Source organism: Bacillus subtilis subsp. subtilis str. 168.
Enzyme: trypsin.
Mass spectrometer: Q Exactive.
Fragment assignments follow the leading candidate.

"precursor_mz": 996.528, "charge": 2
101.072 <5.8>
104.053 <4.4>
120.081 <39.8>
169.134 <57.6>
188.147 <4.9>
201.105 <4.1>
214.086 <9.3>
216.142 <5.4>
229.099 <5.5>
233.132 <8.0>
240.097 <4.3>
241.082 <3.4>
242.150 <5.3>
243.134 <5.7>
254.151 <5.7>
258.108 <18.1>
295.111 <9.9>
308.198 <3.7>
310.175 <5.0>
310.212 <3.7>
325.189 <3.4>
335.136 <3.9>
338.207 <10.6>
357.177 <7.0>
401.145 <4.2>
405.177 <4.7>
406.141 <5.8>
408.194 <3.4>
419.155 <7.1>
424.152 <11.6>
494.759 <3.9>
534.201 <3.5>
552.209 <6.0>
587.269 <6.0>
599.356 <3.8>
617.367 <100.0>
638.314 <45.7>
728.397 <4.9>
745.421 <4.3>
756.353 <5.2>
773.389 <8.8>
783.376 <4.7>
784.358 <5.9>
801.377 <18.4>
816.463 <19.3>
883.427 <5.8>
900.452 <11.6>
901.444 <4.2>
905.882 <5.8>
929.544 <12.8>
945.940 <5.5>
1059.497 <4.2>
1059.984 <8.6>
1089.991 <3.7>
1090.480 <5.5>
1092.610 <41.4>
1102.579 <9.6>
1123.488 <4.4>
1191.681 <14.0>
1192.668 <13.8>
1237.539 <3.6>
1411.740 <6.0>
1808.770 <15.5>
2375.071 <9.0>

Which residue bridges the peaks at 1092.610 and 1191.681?
Gap 99.071: valine (V), residue mass 99.068.

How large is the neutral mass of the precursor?
A neutral mass of 1991.041 Da follows from (m/z − 1.00728) × 2.

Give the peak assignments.
immonium Q (101.072); internal IE (243.134); internal PPL (308.198); y2 (310.175); a3 (310.212); internal NGY (335.136); b3 (338.207); internal IEN (357.177); y5 (617.367); b6 (638.314); y6-NH3 (728.397); y6 (745.421); b7-H2O (783.376); b7-NH3 (784.358); b7 (801.377); y7 (816.463); b8-NH3 (883.427); b8 (900.452); y8 (929.544); y9 (1092.610); y10 (1191.681)

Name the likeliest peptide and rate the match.
1. (pyro)-QIIENGYVYIAQPPLYK | 99%